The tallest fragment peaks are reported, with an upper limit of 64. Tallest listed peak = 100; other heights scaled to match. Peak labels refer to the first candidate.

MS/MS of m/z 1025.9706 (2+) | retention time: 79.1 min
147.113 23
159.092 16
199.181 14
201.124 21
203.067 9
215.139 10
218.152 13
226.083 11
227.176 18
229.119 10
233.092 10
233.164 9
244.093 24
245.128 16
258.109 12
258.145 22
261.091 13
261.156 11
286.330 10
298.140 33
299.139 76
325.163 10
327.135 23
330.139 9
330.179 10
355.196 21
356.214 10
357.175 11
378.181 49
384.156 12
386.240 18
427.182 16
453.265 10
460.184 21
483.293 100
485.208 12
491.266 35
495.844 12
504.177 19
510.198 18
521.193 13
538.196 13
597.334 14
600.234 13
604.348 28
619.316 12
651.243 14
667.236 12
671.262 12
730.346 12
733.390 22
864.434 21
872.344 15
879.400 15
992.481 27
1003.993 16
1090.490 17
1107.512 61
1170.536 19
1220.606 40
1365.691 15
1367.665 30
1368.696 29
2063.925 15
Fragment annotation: 147.113 = y1; 378.181 = y3; 491.266 = y4; 604.348 = y5; 733.390 = y6; 864.434 = y7; 992.481 = y8; 1107.512 = y9; 1220.606 = y10; 1367.665 = y11; 327.135 = b2; 384.156 = b3; 258.145 = y2-NH3; 1090.490 = y9-NH3; 538.196 = b5-NH3; 667.236 = b6-NH3; 299.139 = a2; 357.175 = internal-IDQ; 504.177 = internal-DQME
Matches:
1. YYGGNEFIDQMELLCQK (99%)
Mods: none; Molecular formula: C91H135N21O29S2; Precursor mass error: +4.4 ppm; Explained intensity: 42%; Bonds covered: 12 of 16; Neutral mass: 2049.927 Da; Order not shown by the fragments: G4-E6, C15-Q16

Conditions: Protease for the digest: trypsin. Ion dissociation was performed by HCD.